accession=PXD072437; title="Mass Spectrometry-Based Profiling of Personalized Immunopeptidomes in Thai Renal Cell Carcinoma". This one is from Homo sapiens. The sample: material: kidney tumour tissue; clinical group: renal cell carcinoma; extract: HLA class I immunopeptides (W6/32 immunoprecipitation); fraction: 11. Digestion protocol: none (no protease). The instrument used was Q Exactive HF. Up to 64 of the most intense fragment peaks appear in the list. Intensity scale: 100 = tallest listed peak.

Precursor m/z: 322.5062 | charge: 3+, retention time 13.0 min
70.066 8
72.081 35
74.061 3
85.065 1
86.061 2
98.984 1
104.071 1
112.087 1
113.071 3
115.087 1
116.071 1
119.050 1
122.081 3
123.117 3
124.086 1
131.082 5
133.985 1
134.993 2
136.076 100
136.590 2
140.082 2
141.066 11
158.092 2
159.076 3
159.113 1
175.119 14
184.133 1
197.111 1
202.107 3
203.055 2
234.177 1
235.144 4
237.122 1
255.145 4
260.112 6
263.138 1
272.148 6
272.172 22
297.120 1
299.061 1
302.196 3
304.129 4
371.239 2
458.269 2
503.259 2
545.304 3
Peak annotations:
175.119 → y1 +R
272.172 → y2 +P
136.590 → y2^2+
371.239 → y3 +V
458.269 → y4 +S
545.304 → y5 +S
159.076 → b2 +GT
158.092 → y1-17
255.145 → y2-17
141.066 → b2-18
304.129 → b3-18
131.082 → a2
235.144 → internal-YV-28
263.138 → internal-YV
70.066 → imm(P)
72.081 → imm(V)
74.061 → imm(T)
112.087 → imm(R-17)
136.076 → imm(Y)
ID: GTYVSSVPR (prob. 99%)
Modified residues: none
Chemical formula: C42H68N12O14
Theoretical neutral mass: 964.4978 Da
Precursor mass error: -1.1 ppm
Explained intensity: 81%
Taxon: Homo sapiens
Observed mass: 964.497 Da